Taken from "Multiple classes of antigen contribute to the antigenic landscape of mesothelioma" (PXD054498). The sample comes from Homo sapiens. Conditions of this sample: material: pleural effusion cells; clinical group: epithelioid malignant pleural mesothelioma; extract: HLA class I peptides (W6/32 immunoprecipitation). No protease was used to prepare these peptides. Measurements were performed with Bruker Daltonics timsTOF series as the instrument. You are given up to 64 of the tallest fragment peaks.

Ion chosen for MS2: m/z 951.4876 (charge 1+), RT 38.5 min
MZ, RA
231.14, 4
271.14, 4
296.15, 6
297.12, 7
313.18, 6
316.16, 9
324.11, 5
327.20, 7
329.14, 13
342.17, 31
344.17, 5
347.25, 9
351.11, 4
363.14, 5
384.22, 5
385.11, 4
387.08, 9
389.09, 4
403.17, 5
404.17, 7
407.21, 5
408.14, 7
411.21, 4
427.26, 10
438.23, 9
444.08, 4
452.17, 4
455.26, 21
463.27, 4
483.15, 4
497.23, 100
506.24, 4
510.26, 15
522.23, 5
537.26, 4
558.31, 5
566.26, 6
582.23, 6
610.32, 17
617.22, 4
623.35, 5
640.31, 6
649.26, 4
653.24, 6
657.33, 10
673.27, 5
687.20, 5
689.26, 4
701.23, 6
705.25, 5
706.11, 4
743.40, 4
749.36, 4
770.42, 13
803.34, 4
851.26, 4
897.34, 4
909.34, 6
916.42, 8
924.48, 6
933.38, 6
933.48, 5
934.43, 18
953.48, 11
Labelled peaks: 497.23 -> y4; 342.17 -> b4; 455.26 -> b5; 610.32 -> y5; 329.14 -> y2; 770.42 -> b8; 427.26 -> a5; 438.23 -> b5-NH3; 316.16 -> int. PAF; 313.18 -> int. AQI; 933.48 -> p-H2O; 384.22 -> int. AAQI; 623.35 -> b7; 271.14 -> int. AAQ
Assignment: AAAQIPAFY, probability 99%
Modified residues: none
Chemical formula: C46H66N10O12
Intensity explained: 46%
Bond coverage: 4 of 8
From protein: Protein PRRC2C (PRRC2C, Q9Y520)
Organism: Homo sapiens
Measured neutral mass: 950.480 Da
Residues whose order the peaks leave open: A1-Q4, P6-A7